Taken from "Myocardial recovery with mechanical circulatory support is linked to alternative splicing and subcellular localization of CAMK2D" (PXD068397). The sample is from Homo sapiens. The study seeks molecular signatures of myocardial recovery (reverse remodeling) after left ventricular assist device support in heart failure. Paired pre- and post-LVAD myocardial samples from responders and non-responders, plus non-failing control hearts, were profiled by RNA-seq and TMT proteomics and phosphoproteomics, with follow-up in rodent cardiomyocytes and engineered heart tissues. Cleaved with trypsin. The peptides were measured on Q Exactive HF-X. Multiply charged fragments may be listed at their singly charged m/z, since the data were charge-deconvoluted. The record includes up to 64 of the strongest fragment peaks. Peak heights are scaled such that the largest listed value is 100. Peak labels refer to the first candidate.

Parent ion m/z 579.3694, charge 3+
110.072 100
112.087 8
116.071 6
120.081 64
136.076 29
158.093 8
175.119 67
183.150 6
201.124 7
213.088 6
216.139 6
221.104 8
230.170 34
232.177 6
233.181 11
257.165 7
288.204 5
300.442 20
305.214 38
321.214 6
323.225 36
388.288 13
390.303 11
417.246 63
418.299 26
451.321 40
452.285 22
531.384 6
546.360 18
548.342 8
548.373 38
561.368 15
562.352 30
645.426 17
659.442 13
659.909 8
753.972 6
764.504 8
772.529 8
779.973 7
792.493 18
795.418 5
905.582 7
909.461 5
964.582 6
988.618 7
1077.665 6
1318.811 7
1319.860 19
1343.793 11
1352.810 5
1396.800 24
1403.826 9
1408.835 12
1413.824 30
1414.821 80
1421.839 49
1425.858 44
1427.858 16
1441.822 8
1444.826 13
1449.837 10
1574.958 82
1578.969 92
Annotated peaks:
mz,ion
112.087,Imm-R-NH3
158.093,y1-NH3
175.119,y1
305.214,intact tag
390.303,a1
417.246,y3
418.299,b1
546.360,b2
659.442,b3
659.909,y8 2+
772.529,b4
964.582,y5
1077.665,y6
1318.811,y8
1319.860,b6
Leading candidate: [+304.2071]-LQLLK[+304.2071]DLER (prob. 99%)
Theoretical neutral mass: 1735.0853 Da
Matched intensity: 22%
Bond coverage: 6 of 8
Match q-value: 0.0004
Protein: Laminin subunit beta-1 (LAMB1, P07942)
Location: 1737-1745
Order taken from the database: K5-D6, L7-E8